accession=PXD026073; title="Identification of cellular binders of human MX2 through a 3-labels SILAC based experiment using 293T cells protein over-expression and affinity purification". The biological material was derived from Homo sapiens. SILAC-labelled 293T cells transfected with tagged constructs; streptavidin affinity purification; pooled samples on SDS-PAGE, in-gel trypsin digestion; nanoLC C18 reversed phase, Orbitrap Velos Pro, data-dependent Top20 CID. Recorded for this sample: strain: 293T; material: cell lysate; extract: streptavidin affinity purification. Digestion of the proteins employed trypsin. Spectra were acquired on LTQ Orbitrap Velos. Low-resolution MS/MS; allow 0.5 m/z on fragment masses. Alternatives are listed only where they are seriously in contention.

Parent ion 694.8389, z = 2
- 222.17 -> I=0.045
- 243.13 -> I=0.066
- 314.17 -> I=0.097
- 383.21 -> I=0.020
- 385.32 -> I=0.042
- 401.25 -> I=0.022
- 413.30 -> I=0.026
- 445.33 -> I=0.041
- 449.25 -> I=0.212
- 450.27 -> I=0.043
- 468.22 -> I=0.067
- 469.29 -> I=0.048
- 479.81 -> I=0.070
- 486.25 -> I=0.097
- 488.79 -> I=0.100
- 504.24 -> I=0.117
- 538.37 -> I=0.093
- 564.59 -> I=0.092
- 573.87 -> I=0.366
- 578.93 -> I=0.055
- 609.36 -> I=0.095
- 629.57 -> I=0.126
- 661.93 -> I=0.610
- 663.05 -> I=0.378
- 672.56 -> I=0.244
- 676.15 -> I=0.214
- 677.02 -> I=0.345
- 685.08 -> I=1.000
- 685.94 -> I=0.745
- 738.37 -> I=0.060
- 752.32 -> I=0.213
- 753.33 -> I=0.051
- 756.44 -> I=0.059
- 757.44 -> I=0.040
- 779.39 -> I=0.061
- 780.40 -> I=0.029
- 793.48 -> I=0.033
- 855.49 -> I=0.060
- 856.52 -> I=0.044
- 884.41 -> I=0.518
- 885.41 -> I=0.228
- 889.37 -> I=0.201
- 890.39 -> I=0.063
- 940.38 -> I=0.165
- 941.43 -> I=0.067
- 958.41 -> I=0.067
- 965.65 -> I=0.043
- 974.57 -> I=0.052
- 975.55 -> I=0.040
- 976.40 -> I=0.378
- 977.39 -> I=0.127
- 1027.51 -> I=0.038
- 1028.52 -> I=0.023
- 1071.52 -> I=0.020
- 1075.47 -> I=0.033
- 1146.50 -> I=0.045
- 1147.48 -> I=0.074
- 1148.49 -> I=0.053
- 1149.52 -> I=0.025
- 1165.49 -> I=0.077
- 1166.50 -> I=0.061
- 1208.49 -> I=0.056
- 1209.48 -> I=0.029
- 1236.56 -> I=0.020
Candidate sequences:
1. LEAVSHTSDMHR[+6.0201] [0.99]
PTMs: a heavy SILAC label on R12
Molecular formula: C50[13C]6H91N19O20S
Monoisotopic mass: 1387.6610 Da
Precursor mass error: +1.6 ppm
Share of listed intensity explained: 32%
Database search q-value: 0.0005
Source protein: Adenylyl cyclase-associated protein 1 (CAP1, Q01518)
Location: 18-29
Organism: Homo sapiens
Labelled peaks:
449.25  y3
752.32  y6
889.37  y7
445.33  y7++
976.40  y8
488.79  y8++
1075.47  y9
538.37  y9++
1146.50  y10
573.87  y10++
243.13  b2
314.17  b3
413.30  b4
738.37  b7
940.38  b9
1071.52  b10
1208.49  b11
958.41  y8-H2O
385.32  a4
609.36  a6
450.27  y3 isotope
753.33  y6 isotope
890.39  y7 isotope
941.43  b9 isotope
977.39  y8 isotope
1209.48  b11 isotope